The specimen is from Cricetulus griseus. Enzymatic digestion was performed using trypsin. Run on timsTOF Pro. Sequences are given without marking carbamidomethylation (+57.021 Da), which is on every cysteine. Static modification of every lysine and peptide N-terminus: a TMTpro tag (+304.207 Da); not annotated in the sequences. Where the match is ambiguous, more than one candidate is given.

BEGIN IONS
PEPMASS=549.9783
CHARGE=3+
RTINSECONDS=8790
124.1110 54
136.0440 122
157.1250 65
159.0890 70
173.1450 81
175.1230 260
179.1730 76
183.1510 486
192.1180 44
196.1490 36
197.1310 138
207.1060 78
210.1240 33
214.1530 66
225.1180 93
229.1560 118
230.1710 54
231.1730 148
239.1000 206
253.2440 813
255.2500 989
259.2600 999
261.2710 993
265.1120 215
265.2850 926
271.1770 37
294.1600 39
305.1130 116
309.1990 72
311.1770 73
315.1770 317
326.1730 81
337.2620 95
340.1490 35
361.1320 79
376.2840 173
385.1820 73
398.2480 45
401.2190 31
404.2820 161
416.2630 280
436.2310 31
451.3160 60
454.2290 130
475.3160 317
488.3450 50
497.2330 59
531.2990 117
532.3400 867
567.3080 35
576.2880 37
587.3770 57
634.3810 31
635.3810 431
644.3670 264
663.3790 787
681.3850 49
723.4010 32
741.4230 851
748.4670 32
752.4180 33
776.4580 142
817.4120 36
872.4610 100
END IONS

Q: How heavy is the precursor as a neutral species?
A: 1646.913 Da, from (m/z − 1.00728) × 3.

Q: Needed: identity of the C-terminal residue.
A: R = arginine.

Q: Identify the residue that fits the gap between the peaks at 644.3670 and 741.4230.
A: The observed gap, 97.0560, agrees with the residue mass of proline (P), 97.0528.

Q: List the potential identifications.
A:
1. VAGMLMPLDQLR - 99%

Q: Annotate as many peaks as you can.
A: y3 +QLR 416.2630 | y5 +LD 644.3670 | y6 +P 741.4230 | y7 +M 872.4610 | b1 +V 404.2820 | b2 +A 475.3160 | b3 +G 532.3400 | b4 +M 663.3790 | b5 +L 776.4580 | y2-NH3 271.1770 | y3-H2O 398.2480 | y6-H2O 723.4010 | a1 376.2840 | a4 635.3810 | a5 748.4670 | int(PLDQ) 454.2290 | int(PLDQL) 567.3080

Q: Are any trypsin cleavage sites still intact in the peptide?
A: No, none.

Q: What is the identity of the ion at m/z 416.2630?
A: The ion at m/z 416.2630 is y3, corresponding to the last 3 residues (QLR), charge 1+.

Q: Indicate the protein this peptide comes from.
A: Plectin (LOC113834516, A0A8C2MMF7), residues 2 to 13; it is shared, with other genes numbering 1.

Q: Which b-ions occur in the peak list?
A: b1, b2, b3, b4 and b5.